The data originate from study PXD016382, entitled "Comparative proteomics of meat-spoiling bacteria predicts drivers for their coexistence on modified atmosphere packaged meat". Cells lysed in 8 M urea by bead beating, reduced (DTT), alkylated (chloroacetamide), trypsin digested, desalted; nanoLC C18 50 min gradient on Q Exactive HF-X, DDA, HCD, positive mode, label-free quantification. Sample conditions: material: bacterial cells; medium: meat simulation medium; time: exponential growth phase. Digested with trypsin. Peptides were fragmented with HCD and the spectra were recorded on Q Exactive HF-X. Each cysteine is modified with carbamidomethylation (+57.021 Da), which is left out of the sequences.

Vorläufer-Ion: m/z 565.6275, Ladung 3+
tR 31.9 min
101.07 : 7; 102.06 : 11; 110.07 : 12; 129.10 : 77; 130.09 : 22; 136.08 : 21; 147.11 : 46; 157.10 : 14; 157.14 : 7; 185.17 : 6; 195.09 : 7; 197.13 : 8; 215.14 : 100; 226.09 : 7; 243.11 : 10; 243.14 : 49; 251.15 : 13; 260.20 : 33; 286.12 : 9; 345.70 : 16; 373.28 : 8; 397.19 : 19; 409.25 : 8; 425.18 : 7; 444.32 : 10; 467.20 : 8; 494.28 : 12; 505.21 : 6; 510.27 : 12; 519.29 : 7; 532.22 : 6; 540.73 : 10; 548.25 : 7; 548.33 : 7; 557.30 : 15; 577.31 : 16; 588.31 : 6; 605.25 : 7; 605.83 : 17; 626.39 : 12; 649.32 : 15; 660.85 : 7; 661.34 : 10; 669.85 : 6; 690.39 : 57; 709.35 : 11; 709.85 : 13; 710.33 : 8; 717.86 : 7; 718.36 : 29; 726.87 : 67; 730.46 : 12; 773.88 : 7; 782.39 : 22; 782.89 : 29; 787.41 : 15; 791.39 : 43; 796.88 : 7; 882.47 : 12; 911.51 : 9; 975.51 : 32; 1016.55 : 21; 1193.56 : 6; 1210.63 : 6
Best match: LENQGHGNDGTQALIK 99%
Calculated mass: 1693.8384 Da
Bond coverage: 11 of 15
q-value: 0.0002
From protein: NAD(P)-dependent oxidoreductase (RAK27_07420, A0AAW9K541)
Observed mass: 1693.861 Da
Peaks accounted for:
a2: 215.14
y1-H2O: 129.10
y14 2+: 726.87
b2: 243.14
y1: 147.11
y15 2+: 791.39
y2: 260.20
y14-NH3 2+: 718.36
y15-NH3 2+: 782.89
y1-NH3: 130.09
y15-H2O 2+: 782.39
y10: 1016.55
y12 2+: 605.83
y11 2+: 577.31
H immonium: 110.07
y7: 730.46
E immonium: 102.06
y13-NH3 2+: 661.34
int(NQ): 243.11
y4: 444.32
y3: 373.28
int(GH): 195.09
y14-H2O 2+: 717.86
Q immonium: 101.07
y13-H2O 2+: 660.85
y12: 1210.63
y13 2+: 669.85